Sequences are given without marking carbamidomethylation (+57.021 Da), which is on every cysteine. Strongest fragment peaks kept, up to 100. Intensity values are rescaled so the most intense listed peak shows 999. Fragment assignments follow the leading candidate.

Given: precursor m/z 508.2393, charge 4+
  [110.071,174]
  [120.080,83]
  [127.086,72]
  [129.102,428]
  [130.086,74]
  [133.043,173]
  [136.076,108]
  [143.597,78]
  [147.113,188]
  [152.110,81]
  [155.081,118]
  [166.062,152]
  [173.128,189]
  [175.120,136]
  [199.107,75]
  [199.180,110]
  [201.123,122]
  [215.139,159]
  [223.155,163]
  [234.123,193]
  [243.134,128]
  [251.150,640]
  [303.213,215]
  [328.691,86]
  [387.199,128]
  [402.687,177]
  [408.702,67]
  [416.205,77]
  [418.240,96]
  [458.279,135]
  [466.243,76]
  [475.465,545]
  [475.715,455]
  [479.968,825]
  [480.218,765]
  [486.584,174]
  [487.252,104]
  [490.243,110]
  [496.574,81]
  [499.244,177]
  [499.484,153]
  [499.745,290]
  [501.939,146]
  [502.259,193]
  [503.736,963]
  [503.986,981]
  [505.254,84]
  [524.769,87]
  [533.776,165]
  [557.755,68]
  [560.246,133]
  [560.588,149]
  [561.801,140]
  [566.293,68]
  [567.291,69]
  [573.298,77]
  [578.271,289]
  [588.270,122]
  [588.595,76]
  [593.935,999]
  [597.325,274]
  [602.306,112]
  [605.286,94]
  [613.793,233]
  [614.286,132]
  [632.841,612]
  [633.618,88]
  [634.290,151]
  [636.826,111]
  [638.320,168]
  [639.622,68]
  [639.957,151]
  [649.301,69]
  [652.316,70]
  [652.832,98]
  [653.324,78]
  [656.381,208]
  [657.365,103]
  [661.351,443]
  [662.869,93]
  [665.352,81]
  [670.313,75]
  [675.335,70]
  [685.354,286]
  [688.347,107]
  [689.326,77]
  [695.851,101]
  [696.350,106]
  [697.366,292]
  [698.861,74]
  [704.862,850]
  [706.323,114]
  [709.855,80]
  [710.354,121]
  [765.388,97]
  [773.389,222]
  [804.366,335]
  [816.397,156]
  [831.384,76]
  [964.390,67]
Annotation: y1 at 175.120 | y2 at 303.213 | y2²⁺ at 152.110 | y3 at 418.240 | y4 at 578.271 | y6 at 804.366 | y6²⁺ at 402.687 | y7 at 964.390 | y13³⁺ at 560.246 | y14³⁺ at 593.935 | y15³⁺ at 639.622 | y15⁴⁺ at 479.968 | b2 at 251.150 | b9²⁺ at 533.776 | b10²⁺ at 613.793 | y2-NH3²⁺ at 143.597 | b9-H2O²⁺ at 524.769 | a2 at 223.155 | precursor-H2O⁴⁺ at 503.736 | precursor-NH3⁴⁺ at 503.986 | Imm-H at 110.071 | Imm-F at 120.080 | Imm-C(cam) at 133.043 | y15⁴⁺ iso1 at 480.218 | y15³⁺ iso1 at 639.957
Leading candidate: LHTGERPFQCPECDKR
How sure: secure
Other contenders: none found
Theoretical neutral mass: 2028.9258 Da
Measured neutral mass: 2028.928 Da

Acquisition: Fragmentation: HCD. No biological sample was used; the peptides were synthesised.